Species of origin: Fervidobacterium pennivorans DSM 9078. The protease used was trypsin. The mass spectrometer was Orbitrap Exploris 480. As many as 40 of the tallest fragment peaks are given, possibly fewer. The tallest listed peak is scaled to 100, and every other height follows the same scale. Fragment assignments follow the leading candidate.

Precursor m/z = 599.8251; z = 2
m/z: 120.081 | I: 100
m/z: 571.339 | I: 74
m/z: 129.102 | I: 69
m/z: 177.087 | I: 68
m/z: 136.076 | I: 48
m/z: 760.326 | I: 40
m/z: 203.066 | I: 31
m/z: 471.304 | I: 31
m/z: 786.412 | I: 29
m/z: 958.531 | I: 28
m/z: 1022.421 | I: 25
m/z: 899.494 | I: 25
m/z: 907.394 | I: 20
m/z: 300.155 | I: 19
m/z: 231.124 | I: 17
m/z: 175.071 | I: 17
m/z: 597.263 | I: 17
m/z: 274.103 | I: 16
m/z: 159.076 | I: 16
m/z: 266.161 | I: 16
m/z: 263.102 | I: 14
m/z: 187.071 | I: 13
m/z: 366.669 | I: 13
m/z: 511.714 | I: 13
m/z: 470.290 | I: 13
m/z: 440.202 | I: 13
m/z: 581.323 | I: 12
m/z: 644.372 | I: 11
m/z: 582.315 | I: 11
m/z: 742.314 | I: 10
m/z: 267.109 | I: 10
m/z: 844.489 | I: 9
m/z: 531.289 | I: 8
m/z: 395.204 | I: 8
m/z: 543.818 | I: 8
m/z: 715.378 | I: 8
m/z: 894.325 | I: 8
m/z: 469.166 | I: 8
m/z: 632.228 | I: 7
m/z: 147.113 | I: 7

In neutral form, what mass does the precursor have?
Subtract 1.00728 from the m/z and multiply the result by 2: 1197.636 Da.

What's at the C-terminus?
Arginine [R].

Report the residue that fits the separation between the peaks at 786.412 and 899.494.
For a gap of 113.082, the match is leucine or isoleucine (L/I), with residue mass 113.084.

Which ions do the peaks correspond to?
y4 = 471.30, y6 +ED = 715.38, y7 +A = 786.41, y8 +I = 899.49, b2 +DA = 187.07, b3 +I = 300.16, a2 = 159.08

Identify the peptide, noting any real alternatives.
DAIIAEDPKAR
Match probability: 99%
Other contenders: n/a

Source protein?
S-adenosylmethionine synthase (metK, H9UAG0), residues 28 to 38.

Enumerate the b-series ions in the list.
b2 and b3.

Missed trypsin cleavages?
1, namely after K9.